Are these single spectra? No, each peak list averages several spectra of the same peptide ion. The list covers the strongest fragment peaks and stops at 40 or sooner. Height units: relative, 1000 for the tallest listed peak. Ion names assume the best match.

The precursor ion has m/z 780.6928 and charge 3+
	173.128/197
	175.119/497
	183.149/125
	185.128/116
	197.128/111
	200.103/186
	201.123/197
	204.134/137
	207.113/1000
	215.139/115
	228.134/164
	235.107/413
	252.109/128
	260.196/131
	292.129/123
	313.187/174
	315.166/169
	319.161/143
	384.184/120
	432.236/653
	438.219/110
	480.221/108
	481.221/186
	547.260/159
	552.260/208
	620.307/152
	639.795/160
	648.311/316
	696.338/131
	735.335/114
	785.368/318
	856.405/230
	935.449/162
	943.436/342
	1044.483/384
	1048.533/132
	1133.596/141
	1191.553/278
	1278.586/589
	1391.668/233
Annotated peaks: 173.128 int. LS-CO, 175.119 y1, 201.123 int. LS, 207.113 a2, 228.134 int. GGL, 235.107 b2, 292.129 b3, 315.166 int. SGGL, 384.184 y6-H2O 2+, 432.236 y3, 547.260 y4, 639.795 y11 2+, 648.311 y5, 696.338 y12 2+, 785.368 y6, 856.405 y7, 943.436 y8, 1044.483 y9, 1191.553 y10, 1278.586 y11, 1391.668 y12
Match: YAGDGGNSGGLLSFTSAHTDAWR
ID confidence: 99%
Alternatives: n/a
PTMs: none
Molecular formula: C101H146N30O35
Calculated mass: 2339.0567 Da
Intensity explained: 71%
Cleavages seen: 13 of 22

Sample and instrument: Sample: Escherichia coli. The fragments were produced by HCD.